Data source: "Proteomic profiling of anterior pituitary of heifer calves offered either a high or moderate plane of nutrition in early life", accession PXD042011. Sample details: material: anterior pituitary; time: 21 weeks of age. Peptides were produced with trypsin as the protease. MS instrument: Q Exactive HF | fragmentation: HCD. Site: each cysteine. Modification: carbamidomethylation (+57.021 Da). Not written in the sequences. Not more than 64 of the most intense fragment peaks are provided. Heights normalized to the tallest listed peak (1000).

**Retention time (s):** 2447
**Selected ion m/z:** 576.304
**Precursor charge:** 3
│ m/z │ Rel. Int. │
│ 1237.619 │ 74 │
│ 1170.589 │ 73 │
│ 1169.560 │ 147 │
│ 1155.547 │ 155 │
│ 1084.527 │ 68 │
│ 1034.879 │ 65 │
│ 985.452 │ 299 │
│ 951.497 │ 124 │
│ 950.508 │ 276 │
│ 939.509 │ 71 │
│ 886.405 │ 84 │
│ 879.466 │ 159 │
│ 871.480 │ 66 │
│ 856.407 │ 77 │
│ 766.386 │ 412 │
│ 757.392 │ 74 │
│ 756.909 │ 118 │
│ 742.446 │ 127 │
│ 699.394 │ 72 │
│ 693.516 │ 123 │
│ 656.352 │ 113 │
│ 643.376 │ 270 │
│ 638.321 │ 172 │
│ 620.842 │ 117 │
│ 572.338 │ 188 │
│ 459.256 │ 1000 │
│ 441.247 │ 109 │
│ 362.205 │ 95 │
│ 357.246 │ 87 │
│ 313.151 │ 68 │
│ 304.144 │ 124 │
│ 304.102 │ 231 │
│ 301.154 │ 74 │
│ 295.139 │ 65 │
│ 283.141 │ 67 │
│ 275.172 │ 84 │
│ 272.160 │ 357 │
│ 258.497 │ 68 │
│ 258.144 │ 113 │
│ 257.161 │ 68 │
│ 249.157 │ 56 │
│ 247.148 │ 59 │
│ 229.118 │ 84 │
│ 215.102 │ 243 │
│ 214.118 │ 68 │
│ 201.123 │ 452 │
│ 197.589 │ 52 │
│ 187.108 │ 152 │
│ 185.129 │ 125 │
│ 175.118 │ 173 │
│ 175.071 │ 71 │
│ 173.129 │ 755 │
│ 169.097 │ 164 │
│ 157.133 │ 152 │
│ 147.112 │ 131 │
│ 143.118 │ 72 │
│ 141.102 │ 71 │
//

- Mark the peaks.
  y1 +K (147.112); y2 +Q (275.172); y3 +S (362.205); y4 +P (459.256); y5 +L (572.338); y6 +A (643.376); y7 +V (742.446); y8 +E (871.480); y12^2+ (699.394); y13^2+ +D (756.909); b2 +VD (215.102); b7 (856.407); b8 +E (985.452); b9 +V (1084.527); b10 +A (1155.547); y2-H2O (257.161); y2-NH3 (258.144); y4-H2O (441.247); a2 (187.108); PSQ-H2O internal (295.139); PSQ internal (313.151)

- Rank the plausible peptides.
  VDDQRLEEVALPSQK - confident, 99%

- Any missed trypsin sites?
  Yes, 1: after R5.